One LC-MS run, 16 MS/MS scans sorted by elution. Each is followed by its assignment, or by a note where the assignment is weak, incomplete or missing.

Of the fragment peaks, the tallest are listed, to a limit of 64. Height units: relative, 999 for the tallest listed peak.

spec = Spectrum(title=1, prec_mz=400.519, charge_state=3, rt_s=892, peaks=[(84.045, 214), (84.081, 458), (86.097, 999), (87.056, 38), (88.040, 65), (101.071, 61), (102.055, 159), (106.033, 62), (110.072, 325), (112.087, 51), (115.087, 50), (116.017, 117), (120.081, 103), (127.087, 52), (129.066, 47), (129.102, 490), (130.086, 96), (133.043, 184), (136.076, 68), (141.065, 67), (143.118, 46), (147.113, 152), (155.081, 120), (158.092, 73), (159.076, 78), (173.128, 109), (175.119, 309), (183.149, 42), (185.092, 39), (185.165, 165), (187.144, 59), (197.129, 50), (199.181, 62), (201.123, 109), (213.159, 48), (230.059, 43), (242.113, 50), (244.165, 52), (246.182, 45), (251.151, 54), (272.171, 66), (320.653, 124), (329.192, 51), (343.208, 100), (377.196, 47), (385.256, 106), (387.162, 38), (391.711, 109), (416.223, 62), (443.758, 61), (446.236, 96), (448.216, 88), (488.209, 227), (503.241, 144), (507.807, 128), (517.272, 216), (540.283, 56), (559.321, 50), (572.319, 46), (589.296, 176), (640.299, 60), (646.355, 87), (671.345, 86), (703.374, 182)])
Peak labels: [(175.119, "y1"), (343.208, "y3"), (503.241, "y4"), (640.299, "y5"), (320.653, "y5++"), (377.196, "y6++"), (158.092, "y1-NH3"), (133.043, "a1"), (86.097, "Imm-L/I"), (87.056, "Imm-N"), (110.072, "Imm-H"), (112.087, "Imm-R-NH3")]
Ranked matches: {"C(+57.02)NATLHC(+57.02)PAR": 0.75}

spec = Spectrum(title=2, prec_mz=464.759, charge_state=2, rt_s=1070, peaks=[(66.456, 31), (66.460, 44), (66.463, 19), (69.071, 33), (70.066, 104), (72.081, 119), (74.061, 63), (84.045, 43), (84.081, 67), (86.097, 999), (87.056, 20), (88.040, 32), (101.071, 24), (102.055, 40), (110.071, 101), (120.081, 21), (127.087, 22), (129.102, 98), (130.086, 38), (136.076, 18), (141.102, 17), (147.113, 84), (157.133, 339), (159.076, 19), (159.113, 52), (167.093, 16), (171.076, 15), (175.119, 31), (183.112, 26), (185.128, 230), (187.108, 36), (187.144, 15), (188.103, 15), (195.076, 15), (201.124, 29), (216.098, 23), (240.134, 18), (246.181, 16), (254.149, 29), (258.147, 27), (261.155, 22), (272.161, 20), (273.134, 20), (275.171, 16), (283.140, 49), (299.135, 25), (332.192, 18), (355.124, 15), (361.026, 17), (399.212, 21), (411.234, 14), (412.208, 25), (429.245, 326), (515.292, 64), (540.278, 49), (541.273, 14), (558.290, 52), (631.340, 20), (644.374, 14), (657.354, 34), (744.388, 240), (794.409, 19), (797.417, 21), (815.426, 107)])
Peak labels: [(147.113, "y1"), (275.171, "y2"), (332.192, "y3"), (429.245, "y4"), (558.290, "y5"), (657.354, "y6"), (744.388, "y7"), (815.426, "y8"), (185.128, "b2"), (272.161, "b3"), (129.102, "y1-H2O"), (130.086, "y1-NH3"), (258.147, "y2-NH3"), (411.234, "y4-H2O"), (540.278, "y5-H2O"), (797.417, "y8-H2O"), (399.212, "y8-H2O++"), (254.149, "b3-H2O"), (157.133, "a2"), (159.076, "internal AS"), (159.113, "internal SV-CO"), (187.108, "internal SV"), (283.140, "internal PGQ"), (70.066, "Imm-P"), (72.081, "Imm-V"), (84.045, "Imm-E-H2O"), (84.081, "Imm-K-NH3"), (86.097, "Imm-L/I"), (101.071, "Imm-Q"), (102.055, "Imm-E")]
Ranked matches: {"IASVEPGQK": 0.99}

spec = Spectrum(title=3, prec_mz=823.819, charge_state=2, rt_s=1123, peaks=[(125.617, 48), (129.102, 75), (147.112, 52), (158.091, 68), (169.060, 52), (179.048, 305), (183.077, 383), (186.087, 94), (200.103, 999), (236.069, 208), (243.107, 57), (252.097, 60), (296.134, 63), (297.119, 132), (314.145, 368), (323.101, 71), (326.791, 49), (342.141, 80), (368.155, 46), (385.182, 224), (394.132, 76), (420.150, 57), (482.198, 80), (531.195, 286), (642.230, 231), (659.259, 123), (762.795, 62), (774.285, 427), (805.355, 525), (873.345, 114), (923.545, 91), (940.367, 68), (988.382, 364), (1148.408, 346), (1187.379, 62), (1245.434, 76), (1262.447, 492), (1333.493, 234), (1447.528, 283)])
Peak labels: [(179.048, "y1"), (236.069, "y2"), (323.101, "y3"), (531.195, "y5"), (1148.408, "y10"), (1262.447, "y11"), (1333.493, "y12"), (1447.528, "y13"), (200.103, "b2"), (314.145, "b3"), (385.182, "b4"), (659.259, "b6"), (774.285, "b7"), (873.345, "b8"), (988.382, "b9"), (1245.434, "y11-NH3"), (183.077, "b2-NH3"), (296.134, "b3-H2O"), (297.119, "b3-NH3"), (368.155, "b4-NH3"), (482.198, "b5-NH3"), (642.230, "b6-NH3"), (158.091, "internal NA-CO"), (186.087, "internal NA"), (243.107, "internal QN")]
Ranked matches: {"AQNANC(+57.02)DVDQHASGC(+57.02)": 0.99}

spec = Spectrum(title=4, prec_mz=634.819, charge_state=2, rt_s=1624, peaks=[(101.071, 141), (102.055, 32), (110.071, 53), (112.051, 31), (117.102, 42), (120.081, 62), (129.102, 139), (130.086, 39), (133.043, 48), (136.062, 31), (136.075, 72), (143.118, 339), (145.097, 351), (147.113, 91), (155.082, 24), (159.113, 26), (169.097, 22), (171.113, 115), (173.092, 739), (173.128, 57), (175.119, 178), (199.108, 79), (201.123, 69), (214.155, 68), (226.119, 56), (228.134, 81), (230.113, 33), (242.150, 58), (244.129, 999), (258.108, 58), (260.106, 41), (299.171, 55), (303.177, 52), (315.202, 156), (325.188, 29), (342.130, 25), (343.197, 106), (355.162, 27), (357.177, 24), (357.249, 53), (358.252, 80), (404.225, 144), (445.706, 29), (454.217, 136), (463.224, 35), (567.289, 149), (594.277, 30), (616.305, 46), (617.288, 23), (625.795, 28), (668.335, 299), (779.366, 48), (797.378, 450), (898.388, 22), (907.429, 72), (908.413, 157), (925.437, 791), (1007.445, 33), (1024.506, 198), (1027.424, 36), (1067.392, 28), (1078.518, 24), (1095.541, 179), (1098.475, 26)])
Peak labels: [(175.119, "y1"), (303.177, "y2"), (404.225, "y3"), (567.289, "y4"), (668.335, "y5"), (797.378, "y6"), (925.437, "y7"), (463.224, "y7++"), (1024.506, "y8"), (1095.541, "y9"), (173.092, "b2"), (244.129, "b3"), (343.197, "b4"), (779.366, "y6-H2O"), (907.429, "y7-H2O"), (908.413, "y7-NH3"), (454.217, "y7-H2O++"), (1078.518, "y9-NH3"), (155.082, "b2-H2O"), (226.119, "b3-H2O"), (325.188, "b4-H2O"), (145.097, "a2"), (315.202, "a4"), (143.118, "internal AV-CO"), (171.113, "internal AV"), (228.134, "internal VQ"), (230.113, "internal TQ"), (242.150, "internal AAV"), (258.108, "internal QE"), (299.171, "internal AVQ"), (357.177, "internal VQE"), (101.071, "Imm-Q"), (102.055, "Imm-E"), (136.075, "Imm-Y")]
Ranked matches: {"TAAVQETYTQR as its M+1 isotope": 0.99}

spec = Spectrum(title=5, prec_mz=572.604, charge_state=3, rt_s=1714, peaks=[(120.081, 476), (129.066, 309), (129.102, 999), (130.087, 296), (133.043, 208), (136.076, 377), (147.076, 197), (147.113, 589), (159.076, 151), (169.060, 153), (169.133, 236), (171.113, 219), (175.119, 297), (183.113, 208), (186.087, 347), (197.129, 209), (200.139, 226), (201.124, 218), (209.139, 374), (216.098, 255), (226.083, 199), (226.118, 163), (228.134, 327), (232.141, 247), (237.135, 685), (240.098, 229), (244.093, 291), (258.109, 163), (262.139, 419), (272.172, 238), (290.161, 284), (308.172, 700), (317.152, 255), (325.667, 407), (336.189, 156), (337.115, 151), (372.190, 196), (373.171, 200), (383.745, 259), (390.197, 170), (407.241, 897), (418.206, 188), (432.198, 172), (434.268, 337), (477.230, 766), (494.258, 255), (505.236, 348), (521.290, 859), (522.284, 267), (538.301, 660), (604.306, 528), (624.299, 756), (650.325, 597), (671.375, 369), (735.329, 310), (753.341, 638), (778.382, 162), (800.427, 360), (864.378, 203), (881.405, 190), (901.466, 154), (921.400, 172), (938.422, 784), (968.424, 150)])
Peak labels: [(147.113, "y1"), (262.139, "y2"), (390.197, "y3"), (477.230, "y4"), (624.299, "y5"), (753.341, "y6"), (881.405, "y7"), (938.422, "y8"), (237.135, "b2"), (308.172, "b3"), (407.241, "b4"), (650.325, "b6"), (325.667, "b6++"), (778.382, "b7"), (418.206, "b8++"), (129.102, "y1-H2O"), (130.087, "y1-NH3"), (372.190, "y3-H2O"), (373.171, "y3-NH3"), (735.329, "y6-H2O"), (864.378, "y7-NH3"), (432.198, "y7-H2O++"), (921.400, "y8-NH3"), (290.161, "b3-H2O"), (317.152, "b6-NH3++"), (209.139, "a2"), (171.113, "internal VA"), (186.087, "internal QG"), (216.098, "internal SQ"), (226.083, "internal NE-H2O"), (240.098, "internal EQ-H2O"), (244.093, "internal NE"), (258.109, "internal EQ"), (120.081, "Imm-F")]
Ranked matches: {"HVAVNEQGQEFSQDK": 0.99}

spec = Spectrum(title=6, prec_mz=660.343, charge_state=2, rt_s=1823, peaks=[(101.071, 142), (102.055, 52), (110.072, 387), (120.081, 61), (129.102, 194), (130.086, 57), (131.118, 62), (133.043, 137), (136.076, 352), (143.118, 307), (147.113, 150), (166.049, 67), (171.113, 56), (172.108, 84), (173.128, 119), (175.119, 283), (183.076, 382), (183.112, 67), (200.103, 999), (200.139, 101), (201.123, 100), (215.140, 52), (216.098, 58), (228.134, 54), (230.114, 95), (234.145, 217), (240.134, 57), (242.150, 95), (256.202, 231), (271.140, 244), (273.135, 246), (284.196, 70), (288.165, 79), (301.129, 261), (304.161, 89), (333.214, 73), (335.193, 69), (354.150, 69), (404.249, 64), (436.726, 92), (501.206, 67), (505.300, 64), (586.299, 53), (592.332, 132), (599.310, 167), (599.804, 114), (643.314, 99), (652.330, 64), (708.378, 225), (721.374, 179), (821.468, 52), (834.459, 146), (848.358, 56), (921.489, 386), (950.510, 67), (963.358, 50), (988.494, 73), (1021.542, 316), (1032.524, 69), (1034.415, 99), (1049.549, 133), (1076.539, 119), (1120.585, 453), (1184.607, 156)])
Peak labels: [(147.113, "y1"), (234.145, "y2"), (333.214, "y3"), (404.249, "y4"), (505.300, "y5"), (592.332, "y6"), (721.374, "y7"), (834.459, "y8"), (921.489, "y9"), (1049.549, "y10"), (1120.585, "y11"), (200.103, "b2"), (271.140, "b3"), (599.310, "b6"), (129.102, "y1-H2O"), (130.086, "y1-NH3"), (1032.524, "y10-NH3"), (183.076, "b2-NH3"), (172.108, "a2"), (143.118, "internal AV-CO"), (171.113, "internal AV"), (173.128, "internal SL-CO"), (183.112, "internal SL-H2O"), (201.123, "internal SL"), (216.098, "internal QS"), (101.071, "Imm-Q"), (102.055, "Imm-E")]
Ranked matches: {"AQAQSLESTAVSK": 0.99}

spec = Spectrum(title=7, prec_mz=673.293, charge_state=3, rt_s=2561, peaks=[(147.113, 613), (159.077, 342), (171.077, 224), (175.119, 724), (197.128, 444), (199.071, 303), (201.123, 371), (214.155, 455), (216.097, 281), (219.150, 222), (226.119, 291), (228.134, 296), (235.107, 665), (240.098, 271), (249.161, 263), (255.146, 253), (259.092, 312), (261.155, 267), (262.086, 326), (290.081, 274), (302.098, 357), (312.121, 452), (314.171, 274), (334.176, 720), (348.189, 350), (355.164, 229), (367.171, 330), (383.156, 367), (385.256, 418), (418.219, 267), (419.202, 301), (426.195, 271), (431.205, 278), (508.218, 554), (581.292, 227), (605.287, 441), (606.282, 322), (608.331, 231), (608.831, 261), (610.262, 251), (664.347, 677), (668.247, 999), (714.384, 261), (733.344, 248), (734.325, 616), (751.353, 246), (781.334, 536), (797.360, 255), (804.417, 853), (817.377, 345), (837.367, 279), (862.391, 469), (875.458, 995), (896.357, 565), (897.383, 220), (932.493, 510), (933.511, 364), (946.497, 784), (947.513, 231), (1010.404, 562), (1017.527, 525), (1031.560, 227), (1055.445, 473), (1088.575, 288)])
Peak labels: [(147.113, "y1"), (261.155, "y2"), (348.189, "y3"), (508.218, "y4"), (668.247, "y5"), (781.334, "y6"), (896.357, "y7"), (1010.404, "y8"), (751.353, "b6"), (418.219, "b4-H2O"), (419.202, "b4-NH3"), (605.287, "b5-NH3"), (733.344, "b6-H2O"), (734.325, "b6-NH3"), (367.171, "b6-H2O++"), (862.391, "b7-NH3"), (431.205, "b7-H2O++"), (610.262, "b10-NH3++"), (214.155, "a2")]
Ranked matches: {"QIGHWEQQNDLC(+57.02)C(+57.02)SNK as its M+1 isotope": 0.99}

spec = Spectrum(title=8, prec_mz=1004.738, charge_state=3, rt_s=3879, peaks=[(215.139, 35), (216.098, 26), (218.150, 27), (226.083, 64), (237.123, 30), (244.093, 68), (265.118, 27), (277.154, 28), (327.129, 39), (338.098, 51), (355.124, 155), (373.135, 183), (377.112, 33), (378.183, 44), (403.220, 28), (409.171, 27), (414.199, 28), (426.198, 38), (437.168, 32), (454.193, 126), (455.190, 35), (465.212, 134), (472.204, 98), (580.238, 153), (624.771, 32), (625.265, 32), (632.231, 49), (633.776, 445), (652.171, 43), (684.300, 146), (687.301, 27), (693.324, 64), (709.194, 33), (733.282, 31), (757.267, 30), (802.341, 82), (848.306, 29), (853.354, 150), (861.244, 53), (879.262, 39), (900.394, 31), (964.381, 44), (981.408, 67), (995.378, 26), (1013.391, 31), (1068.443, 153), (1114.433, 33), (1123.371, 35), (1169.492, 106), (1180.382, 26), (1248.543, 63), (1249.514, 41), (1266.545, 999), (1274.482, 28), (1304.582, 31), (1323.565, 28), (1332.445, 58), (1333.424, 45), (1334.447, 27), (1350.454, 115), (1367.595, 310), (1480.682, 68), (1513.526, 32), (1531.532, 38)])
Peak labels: [(218.150, "y2"), (378.183, "y3"), (465.212, "y4"), (580.238, "y5"), (693.324, "y6"), (853.354, "y7"), (981.408, "y8"), (1068.443, "y9"), (1169.492, "y10"), (1266.545, "y11"), (633.776, "y11++"), (1367.595, "y12"), (684.300, "y12++"), (1480.682, "y13"), (244.093, "b2"), (373.135, "b3"), (472.204, "b4"), (632.231, "b5"), (733.282, "b6"), (848.306, "b7"), (1123.371, "b9"), (1180.382, "b10"), (1531.532, "b13"), (964.381, "y8-NH3"), (1248.543, "y11-H2O"), (1249.514, "y11-NH3"), (624.771, "y11-H2O++"), (625.265, "y11-NH3++"), (226.083, "b2-H2O"), (355.124, "b3-H2O"), (454.193, "b4-H2O"), (1350.454, "b12-H2O"), (1513.526, "b13-H2O"), (216.098, "a2"), (215.139, "internal LT"), (237.123, "internal TY-CO"), (265.118, "internal TY"), (277.154, "internal YL"), (377.112, "internal C(+57.02)TD"), (409.171, "internal GSTY"), (414.199, "internal PTSQ")]
Ranked matches: {"ENEVC(+57.02)TDC(+57.02)DGSTYLTPTSQC(+57.02)IDSC(+57.02)AK as its M+1 isotope": 0.99}

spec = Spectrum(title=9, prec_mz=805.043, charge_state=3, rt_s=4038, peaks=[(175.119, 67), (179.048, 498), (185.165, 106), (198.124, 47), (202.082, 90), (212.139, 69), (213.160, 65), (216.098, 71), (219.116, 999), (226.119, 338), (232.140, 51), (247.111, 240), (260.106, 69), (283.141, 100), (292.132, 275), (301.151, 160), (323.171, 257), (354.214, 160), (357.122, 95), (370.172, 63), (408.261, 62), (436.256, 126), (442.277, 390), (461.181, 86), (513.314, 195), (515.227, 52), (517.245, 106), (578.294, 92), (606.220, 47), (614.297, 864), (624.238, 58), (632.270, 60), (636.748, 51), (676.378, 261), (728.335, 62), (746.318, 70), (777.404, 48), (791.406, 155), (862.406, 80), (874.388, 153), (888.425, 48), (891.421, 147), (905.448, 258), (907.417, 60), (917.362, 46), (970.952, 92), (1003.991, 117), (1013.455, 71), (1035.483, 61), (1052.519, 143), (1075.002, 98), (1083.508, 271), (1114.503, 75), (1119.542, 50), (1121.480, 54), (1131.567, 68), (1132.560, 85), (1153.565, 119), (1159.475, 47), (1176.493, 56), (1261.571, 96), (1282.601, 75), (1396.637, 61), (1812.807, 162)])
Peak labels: [(175.119, "y1"), (232.140, "y2"), (442.277, "y4"), (513.314, "y5"), (676.378, "y6"), (791.406, "y7"), (905.448, "y8"), (1052.519, "y9"), (1153.565, "y10"), (1282.601, "y11"), (1812.807, "y15"), (970.952, "y16++"), (1083.508, "y18++"), (247.111, "b2"), (888.425, "y8-NH3"), (1035.483, "y9-NH3"), (1075.002, "y18-NH3++"), (219.116, "a2"), (198.124, "internal PQ-CO"), (226.119, "internal PQ"), (354.214, "internal PQK")]
Ranked matches: {"M(+15.99)VPQKPLC(+57.02)C(+57.02)ETFNDYAPLGR as its M+1 isotope": 0.99}

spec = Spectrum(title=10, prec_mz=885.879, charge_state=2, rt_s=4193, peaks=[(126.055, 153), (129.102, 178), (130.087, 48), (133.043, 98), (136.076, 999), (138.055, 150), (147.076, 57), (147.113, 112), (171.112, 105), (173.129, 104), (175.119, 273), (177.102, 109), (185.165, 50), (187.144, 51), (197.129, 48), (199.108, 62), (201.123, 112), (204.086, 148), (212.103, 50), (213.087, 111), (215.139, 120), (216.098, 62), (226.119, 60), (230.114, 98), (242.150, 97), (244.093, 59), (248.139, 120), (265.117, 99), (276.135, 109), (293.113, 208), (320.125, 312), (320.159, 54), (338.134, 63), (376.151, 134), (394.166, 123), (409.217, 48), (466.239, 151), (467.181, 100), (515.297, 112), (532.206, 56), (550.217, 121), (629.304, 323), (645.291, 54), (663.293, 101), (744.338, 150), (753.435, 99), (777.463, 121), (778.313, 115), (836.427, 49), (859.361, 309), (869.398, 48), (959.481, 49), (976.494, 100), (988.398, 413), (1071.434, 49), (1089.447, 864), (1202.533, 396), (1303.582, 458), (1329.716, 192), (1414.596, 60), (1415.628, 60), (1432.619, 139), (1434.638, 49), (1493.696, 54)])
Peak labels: [(175.119, "y1"), (409.217, "y3"), (466.239, "y4"), (629.304, "y5"), (744.338, "y6"), (859.361, "y7"), (988.398, "y8"), (1089.447, "y9"), (1202.533, "y10"), (1303.582, "y11"), (1432.619, "y12"), (338.134, "b3"), (467.181, "b4"), (1071.434, "y9-H2O"), (1414.596, "y12-H2O"), (320.125, "b3-H2O"), (550.217, "b5-H2O"), (663.293, "b6-H2O"), (147.076, "a2"), (187.144, "internal TL-CO"), (197.129, "internal TL-H2O"), (215.139, "internal TL"), (265.117, "internal YE-CO"), (293.113, "internal YE"), (136.076, "Imm-Y")]
Ranked matches: {"SSYETLTEDDYGSFR as its M+1 isotope": 0.99}

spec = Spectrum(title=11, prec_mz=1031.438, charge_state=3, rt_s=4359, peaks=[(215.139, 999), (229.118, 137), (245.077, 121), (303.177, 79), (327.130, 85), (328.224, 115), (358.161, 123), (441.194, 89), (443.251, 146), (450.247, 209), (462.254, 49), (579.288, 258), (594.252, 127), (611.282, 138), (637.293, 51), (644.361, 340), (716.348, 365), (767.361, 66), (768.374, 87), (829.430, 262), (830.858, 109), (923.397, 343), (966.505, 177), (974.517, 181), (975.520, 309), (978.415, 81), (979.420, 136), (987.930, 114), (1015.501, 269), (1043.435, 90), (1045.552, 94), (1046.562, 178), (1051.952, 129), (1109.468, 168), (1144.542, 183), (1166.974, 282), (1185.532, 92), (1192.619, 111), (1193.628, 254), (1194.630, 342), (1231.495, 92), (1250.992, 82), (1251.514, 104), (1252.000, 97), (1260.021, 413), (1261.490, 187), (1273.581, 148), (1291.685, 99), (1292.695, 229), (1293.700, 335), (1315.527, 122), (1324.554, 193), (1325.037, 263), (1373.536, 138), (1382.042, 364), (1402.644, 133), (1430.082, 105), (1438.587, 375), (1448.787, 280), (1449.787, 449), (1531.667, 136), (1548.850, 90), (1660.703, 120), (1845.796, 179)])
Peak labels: [(303.177, "y2"), (450.247, "y3"), (579.288, "y4"), (716.348, "y5"), (829.430, "y6"), (1015.501, "y8"), (1144.542, "y9"), (1273.581, "y10"), (637.293, "y10++"), (1402.644, "y11"), (1531.667, "y12"), (1660.703, "y13"), (830.858, "y13++"), (1845.796, "y15"), (923.397, "y15++"), (1051.952, "y17++"), (1109.468, "y18++"), (1166.974, "y19++"), (1231.495, "y20++"), (1260.021, "y21++"), (1382.042, "y23++"), (1438.587, "y24++"), (215.139, "b2"), (328.224, "b3"), (443.251, "b4"), (978.415, "y16-H2O++"), (1043.435, "y17-NH3++"), (1250.992, "y21-H2O++"), (1315.527, "y22-H2O++"), (1373.536, "y23-NH3++"), (1430.082, "y24-NH3++"), (229.118, "internal ID"), (245.077, "internal DE"), (358.161, "internal IDE")]
Ranked matches: {"TIIDEGEDDEQGQEEEEEGELHEFQR as its M+2 isotope": 0.99}

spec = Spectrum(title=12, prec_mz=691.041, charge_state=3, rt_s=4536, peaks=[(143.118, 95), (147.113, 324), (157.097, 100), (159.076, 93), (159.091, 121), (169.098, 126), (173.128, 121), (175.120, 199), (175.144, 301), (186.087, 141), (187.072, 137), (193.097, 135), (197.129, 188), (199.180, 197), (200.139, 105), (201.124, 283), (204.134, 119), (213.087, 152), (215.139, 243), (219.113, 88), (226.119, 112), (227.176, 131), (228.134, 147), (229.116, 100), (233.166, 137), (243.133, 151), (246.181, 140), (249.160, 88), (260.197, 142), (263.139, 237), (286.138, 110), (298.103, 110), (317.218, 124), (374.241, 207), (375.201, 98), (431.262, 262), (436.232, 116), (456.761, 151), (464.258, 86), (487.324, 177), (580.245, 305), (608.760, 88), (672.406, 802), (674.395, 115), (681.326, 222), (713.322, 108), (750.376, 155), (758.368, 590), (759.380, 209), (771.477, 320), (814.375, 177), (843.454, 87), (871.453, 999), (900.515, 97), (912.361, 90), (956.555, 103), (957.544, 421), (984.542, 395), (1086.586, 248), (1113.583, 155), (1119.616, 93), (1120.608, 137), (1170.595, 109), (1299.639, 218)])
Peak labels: [(147.113, "y1"), (260.197, "y2"), (374.241, "y3"), (487.324, "y4"), (672.406, "y6"), (771.477, "y7"), (900.515, "y8"), (957.544, "y9"), (1086.586, "y10"), (758.368, "b6"), (871.453, "b7"), (436.232, "b7++"), (984.542, "b8"), (1113.583, "b9"), (1170.595, "b10"), (1299.639, "b11"), (843.454, "a7"), (157.097, "internal VG"), (159.076, "internal EG-CO"), (186.087, "internal GQ"), (187.072, "internal EG"), (199.180, "internal LI-CO"), (200.139, "internal IN-CO"), (201.124, "internal EV-CO"), (215.139, "internal EL-CO"), (227.176, "internal LI"), (228.134, "internal IN"), (229.116, "internal EV"), (243.133, "internal EL"), (286.138, "internal GEV")]
Ranked matches: {"IREETELIEGEVGQINIK as its M+1 isotope": 0.99}

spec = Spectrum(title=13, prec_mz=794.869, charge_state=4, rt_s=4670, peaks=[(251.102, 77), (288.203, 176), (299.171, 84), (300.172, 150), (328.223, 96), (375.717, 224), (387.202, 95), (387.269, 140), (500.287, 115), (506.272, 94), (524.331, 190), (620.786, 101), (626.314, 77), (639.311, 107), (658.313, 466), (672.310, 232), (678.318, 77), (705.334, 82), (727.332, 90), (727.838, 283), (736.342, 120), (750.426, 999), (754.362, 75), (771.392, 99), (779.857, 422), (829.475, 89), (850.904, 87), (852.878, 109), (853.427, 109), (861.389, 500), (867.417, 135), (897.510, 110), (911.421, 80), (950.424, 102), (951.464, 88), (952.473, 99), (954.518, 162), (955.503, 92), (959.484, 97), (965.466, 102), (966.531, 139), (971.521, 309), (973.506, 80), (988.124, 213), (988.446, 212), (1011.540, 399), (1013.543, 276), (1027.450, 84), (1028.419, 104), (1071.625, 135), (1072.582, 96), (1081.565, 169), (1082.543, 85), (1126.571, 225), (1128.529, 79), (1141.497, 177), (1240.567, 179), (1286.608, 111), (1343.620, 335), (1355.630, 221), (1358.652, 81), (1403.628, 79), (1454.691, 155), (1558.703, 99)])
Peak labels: [(288.203, "y2"), (387.269, "y3"), (524.331, "y4"), (750.426, "y6"), (375.717, "y6++"), (954.518, "y8"), (1011.540, "y9"), (506.272, "y9++"), (1126.571, "y10"), (1286.608, "y11"), (1343.620, "y12"), (672.310, "y12++"), (736.342, "y13++"), (1558.703, "y14"), (779.857, "y14++"), (861.389, "y15++"), (328.223, "b3"), (966.531, "b9"), (1081.565, "b10"), (1355.630, "b12"), (678.318, "b12++"), (1454.691, "b13"), (727.332, "y13-H2O++"), (852.878, "y15-NH3++"), (251.102, "internal YS"), (727.838, "y13-H2O++ iso1")]
Ranked matches: {"TILSTEHALDC(+57.02)NVYSQGC(+57.02)DGGFPEHVLR as its M+1 isotope": 0.99}

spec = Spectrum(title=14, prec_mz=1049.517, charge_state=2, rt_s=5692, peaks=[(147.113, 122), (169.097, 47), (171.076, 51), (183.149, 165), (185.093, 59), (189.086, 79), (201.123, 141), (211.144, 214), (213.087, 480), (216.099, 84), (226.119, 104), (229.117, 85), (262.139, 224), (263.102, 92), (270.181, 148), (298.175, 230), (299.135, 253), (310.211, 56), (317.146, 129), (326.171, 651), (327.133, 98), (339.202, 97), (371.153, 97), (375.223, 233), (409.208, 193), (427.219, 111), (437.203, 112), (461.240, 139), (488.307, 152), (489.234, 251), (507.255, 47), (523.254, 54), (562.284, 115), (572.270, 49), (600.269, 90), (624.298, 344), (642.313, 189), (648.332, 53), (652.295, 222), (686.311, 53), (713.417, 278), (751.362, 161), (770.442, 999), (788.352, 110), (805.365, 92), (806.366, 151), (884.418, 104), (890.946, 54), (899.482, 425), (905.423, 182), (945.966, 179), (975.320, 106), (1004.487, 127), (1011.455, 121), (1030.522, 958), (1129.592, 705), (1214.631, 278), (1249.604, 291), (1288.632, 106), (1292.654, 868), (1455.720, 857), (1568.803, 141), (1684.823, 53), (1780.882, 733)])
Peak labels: [(147.113, "y1"), (262.139, "y2"), (375.223, "y3"), (488.307, "y4"), (713.417, "y6"), (770.442, "y7"), (899.482, "y8"), (1030.522, "y9"), (1129.592, "y10"), (1292.654, "y11"), (1455.720, "y12"), (1568.803, "y13"), (1780.882, "y15"), (890.946, "y15++"), (189.086, "b2"), (317.146, "b3"), (642.313, "b6"), (805.365, "b7"), (507.255, "y9-NH3++"), (945.966, "y16-H2O++"), (171.076, "b2-H2O"), (299.135, "b3-H2O"), (624.298, "b6-H2O"), (788.352, "b7-NH3"), (185.093, "internal PD-CO"), (201.123, "internal DI-CO"), (213.087, "internal PD"), (216.099, "internal SQ"), (226.119, "internal QP"), (229.117, "internal DI"), (326.171, "internal PDI"), (327.133, "internal YY"), (339.202, "internal PQL"), (489.234, "internal PDIY"), (652.295, "internal PDIYY"), (751.362, "internal PDIYYV"), (806.366, "b7 iso1")]
Ranked matches: {"TSQPDIYYVMEGPQLLDK as its M+1 isotope": 0.99}

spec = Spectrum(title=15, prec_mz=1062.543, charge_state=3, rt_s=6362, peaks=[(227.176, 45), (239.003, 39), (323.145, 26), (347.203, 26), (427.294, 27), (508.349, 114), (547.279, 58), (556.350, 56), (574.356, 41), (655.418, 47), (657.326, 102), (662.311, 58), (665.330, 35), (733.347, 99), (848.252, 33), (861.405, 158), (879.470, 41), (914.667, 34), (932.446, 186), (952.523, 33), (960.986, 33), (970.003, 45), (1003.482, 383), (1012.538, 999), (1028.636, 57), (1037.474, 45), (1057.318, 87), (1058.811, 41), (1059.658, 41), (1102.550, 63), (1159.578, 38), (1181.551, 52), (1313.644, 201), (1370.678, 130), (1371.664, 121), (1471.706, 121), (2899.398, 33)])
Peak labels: [(347.203, "y3"), (547.279, "y5"), (662.311, "y6"), (733.347, "y7"), (861.405, "y8"), (932.446, "y9"), (1003.482, "y10"), (1102.550, "y11"), (1159.578, "y12"), (1313.644, "y14"), (657.326, "y14++"), (1370.678, "y15"), (1471.706, "y16"), (1037.474, "y23++"), (227.176, "b2"), (427.294, "b4"), (323.145, "y6-NH3++"), (508.349, "b5-H2O"), (655.418, "b6-H2O")]
Ranked matches: {"LLVTVFPDLIGGDTNSATGPGGVAAQADAETAR as its M+1 isotope": 0.90}

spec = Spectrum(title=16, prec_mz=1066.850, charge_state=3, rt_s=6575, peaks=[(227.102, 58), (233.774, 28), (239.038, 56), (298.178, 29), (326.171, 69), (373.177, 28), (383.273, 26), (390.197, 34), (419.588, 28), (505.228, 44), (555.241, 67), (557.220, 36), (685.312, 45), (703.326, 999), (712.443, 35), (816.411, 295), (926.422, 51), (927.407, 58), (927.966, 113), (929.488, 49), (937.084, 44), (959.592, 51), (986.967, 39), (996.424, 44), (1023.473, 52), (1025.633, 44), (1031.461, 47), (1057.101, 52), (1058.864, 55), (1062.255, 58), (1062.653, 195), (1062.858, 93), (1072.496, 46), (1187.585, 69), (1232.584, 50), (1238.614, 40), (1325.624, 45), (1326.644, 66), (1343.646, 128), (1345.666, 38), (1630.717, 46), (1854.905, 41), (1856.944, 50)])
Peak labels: [(390.197, "y3"), (505.228, "y4"), (703.326, "y6"), (816.411, "y7"), (929.488, "y8"), (1187.585, "y10"), (1854.905, "y16"), (927.966, "y16++"), (1031.461, "b11"), (1343.646, "b14"), (373.177, "y3-NH3"), (685.312, "y6-H2O"), (1325.624, "b14-H2O"), (227.102, "internal PE"), (326.171, "internal PEV"), (555.241, "internal PEVND"), (557.220, "internal PTDQD")]
Ranked matches: {"LSSGTGDLGNELAQPEVNDLEELLPTDQDK as its M+1 isotope": 0.90}

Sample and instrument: Sampled organism(s): Giardia lamblia ATCC 50803. Sample details: material: trophozoite cells; medium: TYI-S-33; strain: WB-C6; genotype: parental, metronidazole sensitive. Proteins were subjected to digestion with trypsin. Spectra from Q Exactive Plus, fragmentation method HCD.